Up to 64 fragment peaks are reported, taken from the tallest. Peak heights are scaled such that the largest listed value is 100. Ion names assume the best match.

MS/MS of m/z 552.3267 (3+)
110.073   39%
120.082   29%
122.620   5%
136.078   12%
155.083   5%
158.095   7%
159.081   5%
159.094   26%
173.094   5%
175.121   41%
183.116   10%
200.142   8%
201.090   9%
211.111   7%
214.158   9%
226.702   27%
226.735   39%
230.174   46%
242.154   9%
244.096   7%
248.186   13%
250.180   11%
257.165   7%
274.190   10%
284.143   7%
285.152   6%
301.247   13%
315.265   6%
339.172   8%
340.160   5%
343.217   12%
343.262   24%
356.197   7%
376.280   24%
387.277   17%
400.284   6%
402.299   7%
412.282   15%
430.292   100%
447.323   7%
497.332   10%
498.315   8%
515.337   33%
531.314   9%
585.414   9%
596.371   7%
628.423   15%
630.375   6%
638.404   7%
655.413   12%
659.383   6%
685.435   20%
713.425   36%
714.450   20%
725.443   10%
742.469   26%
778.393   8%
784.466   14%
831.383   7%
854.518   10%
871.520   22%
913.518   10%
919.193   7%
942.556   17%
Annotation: 430.292 b2; 230.174 whole tag; 175.121 y1; 713.425 b4; 515.337 y4; 742.469 y6; 159.094 imm(W); 343.262 b1; 871.520 y7; 685.435 a4; 942.556 y8; 387.277 y3; 412.282 b2-H2O; 628.423 y5; 784.466 b5; 725.443 y6-NH3; 913.518 b6; 497.332 y4-H2O; 274.190 y2; 201.090 int. AE; 214.158 int. LQ-CO; 242.154 int. LQ; 498.315 y4-NH3; 402.299 a2; 244.096 int. EN; 284.143 int. PW; 158.095 y1-NH3; 356.197 int. NLQ; 257.165 y2-NH3; 315.265 a1; 173.094 int. AE-CO
Possible identities:
#1 (+229.16)-LSPWAENLQIVR	99%
Modified residues: a TMT 6/10/11-plex tag on the N-terminus | Molecular formula: C73[13C]4H124N19[15N]O20 | Precursor mass error: +10.7 ppm | Bonds covered: 10 of 11

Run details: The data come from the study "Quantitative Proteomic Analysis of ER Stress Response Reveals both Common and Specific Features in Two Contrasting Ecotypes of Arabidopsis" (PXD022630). The biological material was derived from Arabidopsis thaliana. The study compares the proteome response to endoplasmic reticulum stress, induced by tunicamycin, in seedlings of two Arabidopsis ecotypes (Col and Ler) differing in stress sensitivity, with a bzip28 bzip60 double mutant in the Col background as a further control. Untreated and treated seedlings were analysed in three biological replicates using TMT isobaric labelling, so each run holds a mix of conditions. Recorded for this sample: material: whole seedlings. Cleaved with trypsin. Mass spectrometer: Q Exactive. Fragmentation method: HCD.